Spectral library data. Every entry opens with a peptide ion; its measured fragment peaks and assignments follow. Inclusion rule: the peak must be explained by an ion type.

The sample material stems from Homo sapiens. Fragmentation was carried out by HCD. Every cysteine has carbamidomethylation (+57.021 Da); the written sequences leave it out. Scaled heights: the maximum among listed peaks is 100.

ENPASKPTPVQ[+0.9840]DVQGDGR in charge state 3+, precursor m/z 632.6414
(169.0974) 13.81 = PA internal
(169.1338) 9.74 = PV-28 internal
(197.1282) 4.15 = PV internal
(198.1238) 4.13 = SK-18 internal
(216.0981) 9.06 = a2
(216.1341) 19.59 = SK internal
(226.0819) 51.12 = b2-18
(227.0663) 14.86 = b2-17
(232.1401) 60.40 = y2
(244.0924) 37.77 = b2
(256.1289) 17.19 = PAS internal
(257.6223) 4.30 = y5-18(2+)
(323.1344) 12.32 = b3-18
(326.1703) 3.85 = PVQ[+0.9840] internal
(384.2243) 20.28 = PASK internal
(394.1724) 13.79 = b4-18
(404.1882) 65.19 = y4
(441.1982) 9.71 = PVQ[+0.9840]D internal
(481.2051) 9.08 = b5-18
(502.7577) 3.96 = b10-17(2+)
(515.2217) 28.93 = y5-17
(532.2475) 92.43 = y5
(536.2561) 21.92 = y10(2+)
(582.3260) 14.79 = PASKPT internal
(635.3074) 5.18 = y12(2+)
(699.3535) 12.12 = y13(2+)
(742.8704) 14.66 = y14(2+)
(746.3409) 58.74 = y7
(807.3962) 14.31 = b8-18
(817.9127) 9.33 = y16-18(2+)
(826.9156) 100.00 = y16(2+)
(857.3785) 9.15 = y8-18
(875.3815) 63.96 = y8
(974.4570) 13.96 = y9
(1004.5134) 5.25 = b10-17
(1071.5079) 19.31 = y10
(1247.5963) 10.53 = b12-18
(1248.5771) 9.04 = b12-17
(1269.6074) 60.25 = y12
Chance of being right: 0.99

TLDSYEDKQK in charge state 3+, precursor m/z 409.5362
(129.1029) 15.95 = y1-18
(130.0868) 2.13 = y1-17
(136.0763) 40.82 = Y immonium
(147.1136) 4.03 = y1
(175.0722) 16.05 = DS-28 internal
(187.1449) 100.00 = a2
(201.1250) 6.10 = LD-28 internal
(203.0669) 7.37 = DS internal
(215.1400) 11.39 = b2
(229.1191) 6.96 = LD internal
(244.1284) 6.41 = DK internal
(257.1612) 7.68 = y2-18
(258.1453) 8.00 = y2-17
(265.1184) 1.53 = YE-28 internal
(275.1722) 3.22 = y2
(293.1140) 2.41 = YE internal
(397.1908) 3.73 = y6-17(2+)
(403.2665) 11.60 = y3
(405.7050) 14.60 = y6(2+)
(440.7136) 2.84 = y7-17(2+)
(449.2221) 24.32 = y7(2+)
(497.7307) 3.45 = y8-18(2+)
(501.2711) 1.84 = y4-17
(506.7346) 36.91 = y8(2+)
(518.2950) 16.13 = y4
(563.2752) 8.27 = y9(2+)
(629.3239) 8.13 = y5-18
(647.3421) 28.05 = y5
(810.4066) 11.33 = y6
(897.4412) 3.07 = y7
Chance of being right: 0.99

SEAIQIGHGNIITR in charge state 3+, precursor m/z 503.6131
(110.0722) 7.47 = H immonium
(157.1341) 20.10 = AI-28 internal
(175.1198) 7.42 = y1
(185.1287) 15.21 = AI internal
(189.0871) 100.00 = a2
(214.1555) 5.62 = IQ-28 internal
(217.0825) 90.79 = b2
(242.1507) 14.26 = IQ internal
(270.1103) 3.92 = b3-18
(276.1667) 3.98 = y2
(288.1198) 39.33 = b3
(313.1861) 33.17 = AIQ internal
(389.2505) 17.37 = y3
(405.7338) 24.22 = y7(2+)
(434.2442) 23.33 = y8(2+)
(490.7864) 24.19 = y9(2+)
(545.8101) 51.68 = y10-18(2+)
(546.3071) 69.21 = y10-17(2+)
(554.8149) 8.94 = y10(2+)
(611.3559) 33.05 = y11(2+)
(616.3758) 5.21 = y5
(646.8769) 70.29 = y12(2+)
(673.3992) 45.14 = y6
(810.4553) 23.00 = y7
(867.4842) 71.81 = y8
(980.5734) 33.11 = y9
Chance of being right: 0.99

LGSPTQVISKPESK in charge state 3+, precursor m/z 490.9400
(129.1023) 35.35 = y1-18
(143.1178) 18.01 = a2
(147.1128) 12.46 = y1
(157.0974) 15.98 = SP-28 internal
(167.0813) 11.69 = SP-18 internal
(171.1127) 88.87 = b2
(185.0924) 26.32 = SP internal
(199.1079) 15.75 = PT internal
(216.1343) 21.64 = y2-18
(230.1135) 12.17 = TQ internal
(234.1447) 58.20 = y2
(258.1444) 22.89 = b3
(309.1561) 20.85 = PTQ-18 internal
(327.1667) 28.30 = PTQ internal
(329.1826) 10.21 = y6-18(2+)
(405.2303) 27.64 = y11(3+)
(426.2363) 21.20 = PTQV internal
(442.2285) 13.21 = y4-18
(460.2400) 94.34 = y4
(499.2870) 11.52 = y9-18(2+)
(499.7807) 16.87 = y9-17(2+)
(508.2904) 23.13 = y9(2+)
(539.3188) 9.45 = PTQVI internal
(549.8116) 10.50 = y10-18(2+)
(558.8154) 26.68 = y10(2+)
(588.3377) 18.01 = y5
(598.3364) 10.89 = y11-18(2+)
(598.8358) 13.46 = y11-18(2+) M+1
(607.3419) 97.61 = y11(2+)
(650.8580) 30.79 = y12(2+)
(670.3634) 23.86 = y13-18(2+)
(675.3668) 79.59 = y6
(679.3707) 51.17 = y13(2+)
(788.4498) 100.00 = y7
(887.5200) 53.76 = y8
(1015.5795) 20.58 = y9
(1116.6202) 16.72 = y10
Chance of being right: 0.90

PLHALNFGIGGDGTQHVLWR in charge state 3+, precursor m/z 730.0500
(110.0715) 60.94 = H immonium
(120.0809) 100.00 = F immonium
(159.0918) 25.49 = W immonium
(175.1185) 33.13 = y1
(209.1031) 6.14 = HA internal
(228.1338) 7.96 = LN internal
(361.1973) 19.10 = y2
(419.2404) 5.59 = b4
(436.2276) 5.07 = HALN internal
(474.2833) 33.06 = y3
(498.7705) 25.51 = y8(2+)
(573.3486) 27.42 = y4
(613.3047) 41.92 = y11(2+)
(646.3661) 5.35 = b6
(669.8432) 7.95 = y12(2+)
(698.3482) 16.17 = y13(2+)
(710.4097) 35.77 = y5
(838.4601) 14.34 = y6
(996.5348) 14.76 = y8
(1225.6112) 35.23 = y11
Chance of being right: 0.99